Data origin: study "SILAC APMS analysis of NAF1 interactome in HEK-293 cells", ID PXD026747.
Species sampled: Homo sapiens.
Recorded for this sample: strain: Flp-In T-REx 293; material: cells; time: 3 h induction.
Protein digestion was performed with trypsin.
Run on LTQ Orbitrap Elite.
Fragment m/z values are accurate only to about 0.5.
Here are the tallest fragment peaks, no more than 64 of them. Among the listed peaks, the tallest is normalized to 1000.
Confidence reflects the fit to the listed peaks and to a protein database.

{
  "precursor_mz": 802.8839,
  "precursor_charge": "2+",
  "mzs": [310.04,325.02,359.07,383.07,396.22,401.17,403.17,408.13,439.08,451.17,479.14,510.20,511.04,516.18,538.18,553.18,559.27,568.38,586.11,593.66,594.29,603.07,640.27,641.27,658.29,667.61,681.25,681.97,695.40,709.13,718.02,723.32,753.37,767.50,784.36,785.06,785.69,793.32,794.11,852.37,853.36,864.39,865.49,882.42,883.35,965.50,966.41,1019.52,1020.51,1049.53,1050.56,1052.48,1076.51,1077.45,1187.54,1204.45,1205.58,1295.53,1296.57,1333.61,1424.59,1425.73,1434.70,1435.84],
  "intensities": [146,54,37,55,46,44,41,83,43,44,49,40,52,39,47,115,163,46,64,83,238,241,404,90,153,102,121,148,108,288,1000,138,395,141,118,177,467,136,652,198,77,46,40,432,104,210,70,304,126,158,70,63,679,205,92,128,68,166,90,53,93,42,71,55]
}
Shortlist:
  AVTEQGHELSNEER[Label:13C(6)]: almost certain
Elemental formula: C58[13C]6H103N21O27
Precursor mass error: -0.1 ppm
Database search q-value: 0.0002
From protein: 14-3-3 protein beta/alpha (YWHAB, P31946)
Organism: Homo sapiens
Assignments: 310.04 y2; 383.07 b4-H2O; 401.17 b4; 439.08 y3; 510.20 y8 2+; 553.18 y4; 568.38 b6-H2O; 603.07 y10 2+; 640.27 y5; 641.27 y5 isotope; 658.29 y11-H2O 2+; 667.61 y11 2+; 718.02 y12 2+; 723.32 b7; 753.37 y6; 767.50 y13 2+; 794.11 p-H2O 2+; 852.37 b8; 853.36 b8 isotope; 864.39 y7-H2O; 882.42 y7; 883.35 y7 isotope; 965.50 b9; 966.41 b9 isotope; 1019.52 y8; 1020.51 y8 isotope; 1052.48 b10; 1076.51 y9; 1077.45 y9 isotope; 1187.54 y10-NH3; 1204.45 y10; 1205.58 y10 isotope; 1295.53 b12; 1296.57 b12 isotope; 1333.61 y11; 1424.59 b13; 1425.73 b13 isotope; 1434.70 y12; 1435.84 y12 isotope